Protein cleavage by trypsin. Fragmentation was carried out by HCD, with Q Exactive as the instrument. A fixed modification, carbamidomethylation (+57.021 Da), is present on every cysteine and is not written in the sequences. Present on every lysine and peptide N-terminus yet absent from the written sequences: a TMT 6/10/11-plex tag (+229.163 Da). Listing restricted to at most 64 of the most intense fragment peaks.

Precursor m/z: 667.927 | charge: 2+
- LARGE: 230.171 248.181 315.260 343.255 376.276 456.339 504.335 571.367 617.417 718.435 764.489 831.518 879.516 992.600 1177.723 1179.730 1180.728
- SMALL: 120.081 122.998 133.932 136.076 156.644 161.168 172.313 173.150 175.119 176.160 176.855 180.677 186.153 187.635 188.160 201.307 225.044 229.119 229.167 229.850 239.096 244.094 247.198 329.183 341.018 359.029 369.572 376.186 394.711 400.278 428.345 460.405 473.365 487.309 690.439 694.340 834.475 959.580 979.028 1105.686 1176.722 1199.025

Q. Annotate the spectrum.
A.
230.171,tag ion
571.367,b3
343.255,b1
376.276,y1
315.260,a1
764.489,y4
718.435,b4
504.335,y2
831.518,b5
992.600,y6
879.516,y5
617.417,y3
456.339,b2
120.081,immonium F
959.580,b6
487.309,y2-NH3
428.345,a2
376.186,internal-LDF
690.439,a4
229.119,internal-LD

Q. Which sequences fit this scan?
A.
1. LLDFLQK, very high, 99%

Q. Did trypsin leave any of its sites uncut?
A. No, none.

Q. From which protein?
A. Transcription factor SPT20 homolog (SUPT20H, Q8NEM7), residues 263 to 269.

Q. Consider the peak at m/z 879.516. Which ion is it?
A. Assignment for m/z 879.516: y5, i.e. the last 5 residues (DFLQK), charge 1+.

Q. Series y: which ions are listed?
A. y1, y2, y3, y4, y5 and y6.